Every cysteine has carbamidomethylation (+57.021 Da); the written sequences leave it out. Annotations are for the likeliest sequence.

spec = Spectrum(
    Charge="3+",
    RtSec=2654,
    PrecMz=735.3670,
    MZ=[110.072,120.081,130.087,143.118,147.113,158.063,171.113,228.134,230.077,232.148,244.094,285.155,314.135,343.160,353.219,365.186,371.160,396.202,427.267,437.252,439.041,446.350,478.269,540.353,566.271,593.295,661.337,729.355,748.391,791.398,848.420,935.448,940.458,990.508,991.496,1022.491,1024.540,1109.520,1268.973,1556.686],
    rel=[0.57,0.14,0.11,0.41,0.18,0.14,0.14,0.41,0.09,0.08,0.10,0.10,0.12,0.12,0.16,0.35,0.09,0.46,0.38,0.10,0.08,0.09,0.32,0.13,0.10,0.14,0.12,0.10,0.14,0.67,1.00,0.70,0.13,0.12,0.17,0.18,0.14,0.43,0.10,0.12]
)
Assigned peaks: 848.420 is y8, 935.448 is y9, 791.398 is y7, 396.202 is y7++, 1109.520 is y11, 228.134 is b3, 143.118 is a2, 365.186 is y3, 478.269 is y4, 1022.491 is y10, 147.113 is y1, 1024.540 is b11, 593.295 is y5, 171.113 is b2, 343.160 is int(LND), 314.135 is int(PTD), 130.087 is y1-NH3, 437.252 is b6-H2O, 285.155 is b4, 729.355 is precursor-H2O+++, 230.077 is int(ND)
Candidates, best first:
  GLGGGLLNLNDASSSGPTDLSMK: 99%
Formula: C91H154N26O35S
Calculated monoisotopic mass: 2203.0791 Da
Protein: Nucleolar protein 4 (NOL4, O94818)
Protein's organism: Homo sapiens
Neutral mass: 2203.079 Da
Order taken from the database: G1-L2, G5-D11, P17-T18, S21-M22

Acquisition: The material is from Homo sapiens. The proteins were cleaved with trypsin. MS2 fragmentation method: HCD.